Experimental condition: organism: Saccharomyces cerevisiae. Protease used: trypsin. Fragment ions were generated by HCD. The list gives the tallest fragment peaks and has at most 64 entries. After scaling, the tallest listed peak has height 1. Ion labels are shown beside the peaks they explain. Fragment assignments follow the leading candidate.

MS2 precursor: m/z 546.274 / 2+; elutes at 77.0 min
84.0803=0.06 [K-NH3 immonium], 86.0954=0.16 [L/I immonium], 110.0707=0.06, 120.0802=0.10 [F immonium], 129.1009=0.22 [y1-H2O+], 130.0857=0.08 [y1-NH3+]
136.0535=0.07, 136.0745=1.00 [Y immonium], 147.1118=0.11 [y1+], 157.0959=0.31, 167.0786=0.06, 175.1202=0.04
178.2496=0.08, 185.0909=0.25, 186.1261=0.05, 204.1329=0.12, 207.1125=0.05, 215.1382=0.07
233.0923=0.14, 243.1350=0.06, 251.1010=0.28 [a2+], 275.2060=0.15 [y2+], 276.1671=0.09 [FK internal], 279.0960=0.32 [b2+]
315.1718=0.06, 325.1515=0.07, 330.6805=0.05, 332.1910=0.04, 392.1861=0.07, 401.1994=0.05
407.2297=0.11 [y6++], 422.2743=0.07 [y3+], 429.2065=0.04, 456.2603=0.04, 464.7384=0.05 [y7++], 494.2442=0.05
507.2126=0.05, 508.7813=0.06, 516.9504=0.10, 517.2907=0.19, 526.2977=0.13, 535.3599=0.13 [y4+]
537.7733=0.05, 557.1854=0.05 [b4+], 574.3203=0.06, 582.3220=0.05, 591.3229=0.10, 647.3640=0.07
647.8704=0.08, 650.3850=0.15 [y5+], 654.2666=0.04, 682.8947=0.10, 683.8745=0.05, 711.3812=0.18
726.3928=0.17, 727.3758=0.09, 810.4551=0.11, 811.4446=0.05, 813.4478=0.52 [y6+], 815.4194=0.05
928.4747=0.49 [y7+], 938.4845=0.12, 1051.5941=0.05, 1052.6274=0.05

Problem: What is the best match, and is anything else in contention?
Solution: {"YDYDLFKK": "99%"}

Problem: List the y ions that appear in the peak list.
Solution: y1, y2, y3, y4, y5, y6 and y7.

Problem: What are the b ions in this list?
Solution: b2 and b4.

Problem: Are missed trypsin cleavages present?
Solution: It contains 1, located after K7.

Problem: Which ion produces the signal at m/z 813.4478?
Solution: m/z 813.4478 is due to y6+, that is, the last 6 residues (YDLFKK), charge 1+.